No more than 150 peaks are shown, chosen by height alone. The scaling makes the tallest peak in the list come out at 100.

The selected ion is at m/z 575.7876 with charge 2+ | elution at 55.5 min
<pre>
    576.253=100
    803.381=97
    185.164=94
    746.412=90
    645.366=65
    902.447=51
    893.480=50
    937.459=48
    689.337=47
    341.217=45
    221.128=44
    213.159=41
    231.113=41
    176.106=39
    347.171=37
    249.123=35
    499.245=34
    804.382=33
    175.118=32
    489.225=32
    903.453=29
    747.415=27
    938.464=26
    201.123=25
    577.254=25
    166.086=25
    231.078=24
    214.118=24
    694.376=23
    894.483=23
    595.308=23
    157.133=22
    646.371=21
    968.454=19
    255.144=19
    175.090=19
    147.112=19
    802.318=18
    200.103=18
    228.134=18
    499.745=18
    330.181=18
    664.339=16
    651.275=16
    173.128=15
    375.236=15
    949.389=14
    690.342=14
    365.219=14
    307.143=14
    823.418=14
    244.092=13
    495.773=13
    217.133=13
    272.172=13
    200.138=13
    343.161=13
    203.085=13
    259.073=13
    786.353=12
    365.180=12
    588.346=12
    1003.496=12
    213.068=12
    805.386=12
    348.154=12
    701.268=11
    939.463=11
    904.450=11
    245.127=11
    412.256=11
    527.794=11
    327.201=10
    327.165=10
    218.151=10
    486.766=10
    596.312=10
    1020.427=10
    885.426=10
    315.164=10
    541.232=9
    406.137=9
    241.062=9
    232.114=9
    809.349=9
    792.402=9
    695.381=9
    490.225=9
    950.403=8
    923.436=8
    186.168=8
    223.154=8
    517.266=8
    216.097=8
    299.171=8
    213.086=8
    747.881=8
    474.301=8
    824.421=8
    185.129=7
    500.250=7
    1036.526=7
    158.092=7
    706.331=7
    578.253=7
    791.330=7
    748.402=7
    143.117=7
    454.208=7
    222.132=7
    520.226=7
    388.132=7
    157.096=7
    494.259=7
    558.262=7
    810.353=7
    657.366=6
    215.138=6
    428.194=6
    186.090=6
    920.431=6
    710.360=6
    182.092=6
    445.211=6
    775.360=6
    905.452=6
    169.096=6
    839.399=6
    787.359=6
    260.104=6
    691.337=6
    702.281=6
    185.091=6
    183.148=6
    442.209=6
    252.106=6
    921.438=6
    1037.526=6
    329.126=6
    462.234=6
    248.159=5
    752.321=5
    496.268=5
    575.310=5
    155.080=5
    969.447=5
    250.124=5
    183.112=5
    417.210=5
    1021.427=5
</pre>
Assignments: 158.092 -> y1-NH3; 175.118 -> y1; 221.128 -> a2; 222.132 -> a2 iso1; 231.113 -> b2-H2O; 232.114 -> b2-H2O iso1; 249.123 -> b2; 250.124 -> b2 iso1; 255.144 -> y2-NH3; 272.172 -> y2; 315.164 -> TVN internal; 327.201 -> VNL internal; 330.181 -> b3-H2O; 445.211 -> b4-NH3; 462.234 -> b4; 489.225 -> y4; 490.225 -> y4 iso1; 689.337 -> y6; 690.342 -> y6 iso1; 786.353 -> y7-NH3; 787.359 -> y7-NH3 iso1; 803.381 -> y7; 804.382 -> y7 iso1; 805.386 -> y7 iso2; 885.426 -> y8-NH3; 902.447 -> y8; 903.453 -> y8 iso1; 904.450 -> y8 iso2; 905.452 -> y8 iso3; 1003.496 -> y9
First choice: FTVNLSGC(+57.02)PR
How sure: secure
Not ruled out: none
Formula: C49H79N15O15S | Monoisotopic mass: 1149.5601 Da | Share of listed intensity explained: 26% | Bonds covered: 7 of 9 | Taxon: Homo sapiens | Observed mass: 1149.561 Da | Residues whose order the peaks leave open: L5-S6, G7-C8

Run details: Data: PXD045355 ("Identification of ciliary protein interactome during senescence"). Organism: Homo sapiens. Sample details: strain: RPTEC/TERT1; material: renal proximal tubular epithelial cells; genotype: APEX2 only; extract: streptavidin enrichment of biotinylated proteins. The protein sample was treated with trypsin for digestion. The mass spectrometer used for acquisition was Q Exactive.